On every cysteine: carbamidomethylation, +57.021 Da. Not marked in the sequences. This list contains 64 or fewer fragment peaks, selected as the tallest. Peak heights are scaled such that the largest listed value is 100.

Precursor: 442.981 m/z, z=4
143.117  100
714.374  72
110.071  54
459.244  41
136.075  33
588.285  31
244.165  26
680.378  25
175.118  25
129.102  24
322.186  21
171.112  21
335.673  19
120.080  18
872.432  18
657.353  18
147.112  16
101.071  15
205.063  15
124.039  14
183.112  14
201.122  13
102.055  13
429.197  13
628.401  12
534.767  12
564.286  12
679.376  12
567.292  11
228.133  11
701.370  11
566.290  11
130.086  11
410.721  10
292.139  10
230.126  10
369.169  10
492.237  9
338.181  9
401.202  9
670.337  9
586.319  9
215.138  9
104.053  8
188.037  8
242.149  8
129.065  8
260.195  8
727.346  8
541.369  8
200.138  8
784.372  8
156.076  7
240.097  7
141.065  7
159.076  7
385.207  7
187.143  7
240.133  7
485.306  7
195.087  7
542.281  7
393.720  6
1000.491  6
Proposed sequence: PGHHLQVQGNIEHFR
Certainty: very strong, 99%
Other contenders: none
Mods: none | Calculated mass: 1767.8917 Da | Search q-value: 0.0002 | From protein: Uncharacterized protein LOC116296574 isoform X1 (LOC116296574, A0A6P8HYU6) | Location: 581-595 | Neutral mass: 1767.895 Da
Marked peaks: Imm-Q at 101.07, Imm-E at 102.06, Imm-H at 110.07, Imm-F at 120.08, y1 at 175.12, y3++ at 230.13, b3 at 292.14, y2 at 322.19, b6++ at 335.67, b7++ at 385.21, a4 at 401.20, b4 at 429.20, y3 at 459.24, y8-NH3++ at 492.24, b10++ at 534.77, b5 at 542.28, y4 at 588.29, b6 at 670.34, y5 at 701.37, y7 at 872.43, y8 at 1000.49

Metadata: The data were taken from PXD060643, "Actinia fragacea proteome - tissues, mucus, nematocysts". The specimen is from Actinia fragacea. The protein sample was treated with trypsin for digestion. Spectra were acquired on Q Exactive HF.